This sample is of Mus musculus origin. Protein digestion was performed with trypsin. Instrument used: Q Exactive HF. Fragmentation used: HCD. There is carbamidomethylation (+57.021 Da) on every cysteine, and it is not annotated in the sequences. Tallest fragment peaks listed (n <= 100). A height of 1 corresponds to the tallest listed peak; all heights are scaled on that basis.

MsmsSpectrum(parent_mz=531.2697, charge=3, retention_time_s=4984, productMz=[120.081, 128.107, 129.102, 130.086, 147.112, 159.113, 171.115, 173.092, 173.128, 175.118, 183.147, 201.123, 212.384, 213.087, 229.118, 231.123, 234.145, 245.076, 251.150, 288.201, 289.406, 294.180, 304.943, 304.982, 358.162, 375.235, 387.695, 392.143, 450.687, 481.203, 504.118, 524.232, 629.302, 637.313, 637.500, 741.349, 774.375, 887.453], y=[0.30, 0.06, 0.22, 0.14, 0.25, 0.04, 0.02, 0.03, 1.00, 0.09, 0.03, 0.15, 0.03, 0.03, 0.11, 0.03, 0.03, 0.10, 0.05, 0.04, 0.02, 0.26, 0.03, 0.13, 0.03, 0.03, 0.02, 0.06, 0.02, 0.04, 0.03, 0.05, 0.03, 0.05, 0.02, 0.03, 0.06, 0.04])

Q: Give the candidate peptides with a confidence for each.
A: SIIDEFLHIN(deam)DFK
Assignment confidence: 95%

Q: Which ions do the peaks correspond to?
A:
ion	m/z
Imm-F	120.081
y1-H2O	129.102
y1-NH3	130.086
y1	147.112
a2	173.128
b2	201.123
int. ID	229.118
int. DE	245.076
int. LH	251.150
y2	294.180
int. IDE	358.162
y6++	387.695
int. DEF	392.143
int. HIN(deam)D	481.203
y4	524.232
y5	637.313
y6	774.375
y7	887.453

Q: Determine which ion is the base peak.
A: The peak at m/z 173.128 belongs to a2, i.e. the first 2 residues (SI), charge 1+, minus CO.

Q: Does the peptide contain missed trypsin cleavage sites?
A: Zero missed sites.

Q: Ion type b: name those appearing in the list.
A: b2.

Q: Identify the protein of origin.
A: Eukaryotic translation initiation factor 4 gamma 3 (Eif4g3, Q80XI3), residues 1222 to 1234.